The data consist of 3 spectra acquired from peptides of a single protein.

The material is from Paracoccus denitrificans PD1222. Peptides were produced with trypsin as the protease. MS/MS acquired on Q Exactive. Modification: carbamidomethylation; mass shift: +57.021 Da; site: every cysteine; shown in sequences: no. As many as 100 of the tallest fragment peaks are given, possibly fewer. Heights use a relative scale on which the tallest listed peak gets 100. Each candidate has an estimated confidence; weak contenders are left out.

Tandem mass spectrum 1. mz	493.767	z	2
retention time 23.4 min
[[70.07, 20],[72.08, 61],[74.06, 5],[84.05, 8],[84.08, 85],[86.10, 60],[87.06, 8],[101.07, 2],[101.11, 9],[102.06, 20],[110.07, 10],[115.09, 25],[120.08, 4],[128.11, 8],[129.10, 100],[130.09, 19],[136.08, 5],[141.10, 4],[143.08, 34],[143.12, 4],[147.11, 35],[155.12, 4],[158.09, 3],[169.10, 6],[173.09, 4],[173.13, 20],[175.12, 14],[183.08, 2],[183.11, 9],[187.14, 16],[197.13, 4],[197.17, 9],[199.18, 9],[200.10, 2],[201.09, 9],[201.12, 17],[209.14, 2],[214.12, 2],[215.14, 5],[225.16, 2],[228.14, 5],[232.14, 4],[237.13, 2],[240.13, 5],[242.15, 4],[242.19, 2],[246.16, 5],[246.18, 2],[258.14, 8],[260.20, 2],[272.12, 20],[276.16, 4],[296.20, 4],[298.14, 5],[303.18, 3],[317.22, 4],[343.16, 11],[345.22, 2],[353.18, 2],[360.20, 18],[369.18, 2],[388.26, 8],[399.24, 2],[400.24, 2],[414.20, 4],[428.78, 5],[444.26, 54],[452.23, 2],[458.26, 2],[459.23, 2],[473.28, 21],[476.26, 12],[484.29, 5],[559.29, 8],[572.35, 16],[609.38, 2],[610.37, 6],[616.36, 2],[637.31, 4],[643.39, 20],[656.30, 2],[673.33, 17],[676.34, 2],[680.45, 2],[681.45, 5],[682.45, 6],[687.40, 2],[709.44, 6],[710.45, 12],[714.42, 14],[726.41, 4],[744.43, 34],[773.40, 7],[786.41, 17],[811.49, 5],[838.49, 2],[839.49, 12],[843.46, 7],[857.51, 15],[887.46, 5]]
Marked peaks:
mz,ion
175.12,y1 +R
444.26,y4 +PAT
559.29,y5 +D
673.33,y6 +N
786.41,y7 +L
887.46,y8 +T
201.12,b2 +VT
158.09,y1-NH3
214.12,y4-NH3^2+
656.30,y6-NH3
183.11,b2-H2O
296.20,b3-H2O
173.13,a2
343.16,int LND
70.07,imm. P
72.08,imm. V
74.06,imm. T
86.10,imm. L/I
87.06,imm. N
Proposed peptides:
1. VTLNDPATR 0.99

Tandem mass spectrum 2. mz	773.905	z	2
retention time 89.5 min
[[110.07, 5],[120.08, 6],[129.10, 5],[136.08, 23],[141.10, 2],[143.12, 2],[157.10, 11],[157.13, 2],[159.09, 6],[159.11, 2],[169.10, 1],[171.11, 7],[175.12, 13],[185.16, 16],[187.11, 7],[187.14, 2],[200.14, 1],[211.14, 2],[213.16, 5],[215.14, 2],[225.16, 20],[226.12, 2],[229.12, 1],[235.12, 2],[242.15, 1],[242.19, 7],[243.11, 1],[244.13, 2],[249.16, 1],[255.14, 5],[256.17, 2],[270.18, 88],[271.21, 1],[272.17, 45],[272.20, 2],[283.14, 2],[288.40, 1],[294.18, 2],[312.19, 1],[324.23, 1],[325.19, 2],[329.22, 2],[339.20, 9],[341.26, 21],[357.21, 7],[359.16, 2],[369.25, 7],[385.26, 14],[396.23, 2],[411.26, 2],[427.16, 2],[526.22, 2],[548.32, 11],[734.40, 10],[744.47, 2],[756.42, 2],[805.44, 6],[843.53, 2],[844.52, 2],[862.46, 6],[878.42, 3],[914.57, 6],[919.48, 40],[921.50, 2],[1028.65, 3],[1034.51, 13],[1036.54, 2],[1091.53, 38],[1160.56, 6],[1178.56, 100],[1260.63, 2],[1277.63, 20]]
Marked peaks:
mz,ion
175.12,y1 +R
272.17,y2 +P
385.26,y3 +L
548.32,y4 +Y
734.40,y5 +W
805.44,y6 +A
862.46,y7 +G
919.48,y8 +G
1034.51,y9 +D
1091.53,y10 +G
1178.56,y11 +S
1277.63,y12 +V
157.10,b2 +VG
270.18,b3 +L
369.25,b4 +V
255.14,y2-NH3
1160.56,y11-H2O
129.10,a2
242.19,a3
341.26,a4
143.12,int GL-CO
159.11,int VS-CO
169.10,int VS-H2O
171.11,int GL
185.16,int LV-CO
187.11,int VS
211.14,int LP
213.16,int LV
226.12,int VSG-H2O
244.13,int VSG
357.21,int GLVS
359.16,int VSGD
136.08,imm. Y
159.09,imm. W
Proposed peptides:
1. VGLVSGDGGAWYLPR 0.99

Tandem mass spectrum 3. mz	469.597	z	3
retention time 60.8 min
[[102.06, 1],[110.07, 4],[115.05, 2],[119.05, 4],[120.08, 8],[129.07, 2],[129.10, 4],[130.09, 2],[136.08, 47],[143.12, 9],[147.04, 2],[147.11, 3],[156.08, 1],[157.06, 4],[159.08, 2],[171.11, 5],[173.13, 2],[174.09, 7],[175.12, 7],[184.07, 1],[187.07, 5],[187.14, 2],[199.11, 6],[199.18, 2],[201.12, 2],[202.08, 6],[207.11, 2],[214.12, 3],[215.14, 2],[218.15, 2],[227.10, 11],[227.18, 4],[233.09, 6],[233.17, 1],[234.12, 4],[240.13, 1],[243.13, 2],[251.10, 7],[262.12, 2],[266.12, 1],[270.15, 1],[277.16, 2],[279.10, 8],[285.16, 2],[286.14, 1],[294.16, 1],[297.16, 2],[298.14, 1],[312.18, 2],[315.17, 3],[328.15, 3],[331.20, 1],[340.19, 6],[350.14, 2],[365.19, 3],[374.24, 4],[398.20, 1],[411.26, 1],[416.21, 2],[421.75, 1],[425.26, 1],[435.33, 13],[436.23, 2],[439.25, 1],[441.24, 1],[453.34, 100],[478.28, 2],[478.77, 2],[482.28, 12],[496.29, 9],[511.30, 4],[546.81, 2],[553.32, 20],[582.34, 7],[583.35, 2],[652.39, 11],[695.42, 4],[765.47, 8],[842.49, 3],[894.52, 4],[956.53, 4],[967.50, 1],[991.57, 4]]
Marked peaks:
mz,ion
175.12,y1 +R
312.18,y2 +H
425.26,y3 +L
482.28,y4 +G
553.32,y5 +A
277.16,y5^2+
652.39,y6 +V
765.47,y7 +L
894.52,y8 +E
991.57,y9 +P
496.29,y9^2+
546.81,y10^2+ +T
202.08,b2 +NS
315.17,b3 +L
416.21,b4 +T
184.07,b2-H2O
297.16,b3-H2O
298.14,b3-NH3
398.20,b4-H2O
174.09,a2
328.15,int TPE
340.19,int PEL
439.25,int PELV
441.24,int LTPE
102.06,imm. E
110.07,imm. H
Proposed peptides:
1. NSLTPELVAGLHR 0.99
Likely co-fragmented peptide: YDAVNFIAHGVAK/3 at m/z 468.91, with y1 147.11, y2 218.15, b2 279.10, b3 350.14, y4 374.24, y5 511.30, y6 582.34, y7 695.42, y8 842.49, y9 956.53

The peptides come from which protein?
Enoyl-CoA hydratase (Pden_3213, A1B700).

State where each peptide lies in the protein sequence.
VTLNDPATR (17-25), NSLTPELVAGLHR (26-38), VGLVSGDGGAWYLPR (144-158).

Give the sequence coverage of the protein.
Sequence coverage is 14% (37 of 267 residues).